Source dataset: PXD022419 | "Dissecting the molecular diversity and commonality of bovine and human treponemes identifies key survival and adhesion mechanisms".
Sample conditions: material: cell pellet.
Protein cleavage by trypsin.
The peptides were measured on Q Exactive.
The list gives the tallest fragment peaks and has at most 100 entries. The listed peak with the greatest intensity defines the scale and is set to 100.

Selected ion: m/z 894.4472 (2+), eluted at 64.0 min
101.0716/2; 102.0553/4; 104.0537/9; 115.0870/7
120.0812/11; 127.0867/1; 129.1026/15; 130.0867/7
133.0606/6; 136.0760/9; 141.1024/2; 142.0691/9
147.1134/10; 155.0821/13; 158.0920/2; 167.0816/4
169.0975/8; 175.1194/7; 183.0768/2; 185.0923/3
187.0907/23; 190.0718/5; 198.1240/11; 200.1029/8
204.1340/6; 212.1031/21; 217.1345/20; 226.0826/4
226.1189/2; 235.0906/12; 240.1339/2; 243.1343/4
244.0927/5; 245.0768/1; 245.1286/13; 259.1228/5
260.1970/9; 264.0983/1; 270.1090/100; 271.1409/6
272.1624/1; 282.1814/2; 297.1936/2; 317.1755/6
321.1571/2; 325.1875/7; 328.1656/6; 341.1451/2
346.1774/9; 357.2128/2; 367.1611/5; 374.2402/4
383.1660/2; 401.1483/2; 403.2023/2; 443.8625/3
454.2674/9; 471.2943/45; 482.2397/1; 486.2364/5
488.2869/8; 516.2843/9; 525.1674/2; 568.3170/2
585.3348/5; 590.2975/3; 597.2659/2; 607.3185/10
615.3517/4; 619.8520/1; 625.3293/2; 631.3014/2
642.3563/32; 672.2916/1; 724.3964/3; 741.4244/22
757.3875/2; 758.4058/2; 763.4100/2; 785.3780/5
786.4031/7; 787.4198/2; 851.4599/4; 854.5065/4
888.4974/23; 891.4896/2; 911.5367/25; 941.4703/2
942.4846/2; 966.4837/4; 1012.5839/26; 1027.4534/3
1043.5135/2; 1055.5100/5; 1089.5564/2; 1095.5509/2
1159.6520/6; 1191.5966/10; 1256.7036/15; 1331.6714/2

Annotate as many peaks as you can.
147.1134 is y1, 260.1970 is y2, 374.2402 is y3, 471.2943 is y4, 585.3348 is y5, 642.3563 is y6, 741.4244 is y7, 854.5065 is y8, 911.5367 is y9, 1012.5839 is y10, 1159.6520 is y11, 1256.7036 is y12, 763.4100 is y15++, 129.1026 is y1-H2O, 130.0867 is y1-NH3, 357.2128 is y3-NH3, 454.2674 is y4-NH3, 568.3170 is y5-NH3, 625.3293 is y6-NH3, 724.3964 is y7-NH3, 619.8520 is y12-H2O++, 245.0768 is b2-H2O, 235.0906 is a2, 270.1090 is int. PGD, 271.1409 is int. VGN, 272.1624 is int. TGL, 325.1875 is int. PNI, 328.1656 is int. PFT-H2O, 346.1774 is int. PFT, 367.1611 is int. PGDP, 383.1660 is int. GNPN, 401.1483 is int. MPGD, 516.2843 is int. PFTGL, 615.3517 is int. PFTGLV, 104.0537 is Imm-M, 120.0812 is Imm-F

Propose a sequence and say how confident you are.
MMPGDPFTGLVGNPNIK (near certain, 99%)

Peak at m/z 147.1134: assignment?
m/z 147.1134 is assigned as y1, that is, the last residue (K), charge 1+.